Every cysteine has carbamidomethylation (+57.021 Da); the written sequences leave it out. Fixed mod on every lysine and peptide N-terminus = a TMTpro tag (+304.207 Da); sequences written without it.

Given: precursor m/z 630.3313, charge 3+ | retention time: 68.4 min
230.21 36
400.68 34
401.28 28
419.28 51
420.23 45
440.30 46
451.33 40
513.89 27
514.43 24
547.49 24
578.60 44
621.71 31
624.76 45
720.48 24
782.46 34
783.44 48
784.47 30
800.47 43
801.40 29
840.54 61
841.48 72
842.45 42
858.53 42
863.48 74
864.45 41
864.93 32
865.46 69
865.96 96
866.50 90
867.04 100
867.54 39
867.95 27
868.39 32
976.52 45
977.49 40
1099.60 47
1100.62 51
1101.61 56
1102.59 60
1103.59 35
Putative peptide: NWEEIIPEDQRR [0.99]
Modified residues: only the fixed ones
Mass error: -2.3 ppm
Intensity explained: 24%
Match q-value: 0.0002
From protein: Chromodomain-helicase-DNA-binding protein 1 (CHD1, O14646)
Position in protein: 1042-1053
Precursor neutral mass: 1887.972 Da
Stretches of unproven order: W2-E3, P7-R12
Assignments: {"400.68": "y6(2+)", "419.28": "b1", "513.89": "y8(2+)", "578.60": "y9(2+)", "624.76": "prec-18(3+)", "800.47": "y6", "801.40": "y6 isotope", "863.48": "b4", "864.45": "b4 isotope", "976.52": "b5"}

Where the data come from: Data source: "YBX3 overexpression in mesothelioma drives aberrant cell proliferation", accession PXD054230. The sample was obtained from Homo sapiens. OOPS (AGPC phase partition) interfaces and inputs solubilised in RapiGest, reduced, alkylated, trypsin digested, TMTpro labelled, high-pH reverse-phase fractionated; nano-LC C18 on Orbitrap Eclipse, DDA with TMT MS2/MS3. The sample: material: cultured cells; extract: OOPS interface (RNA-bound proteins); mixed conditions: mesothelioma patient-derived cell lines 7T, 8T, 13T and healthy primary control cells. The peptides result from digestion with trypsin. MS/MS fragmentation: CID. Fragment masses are of low resolution, good to about 0.5 m/z.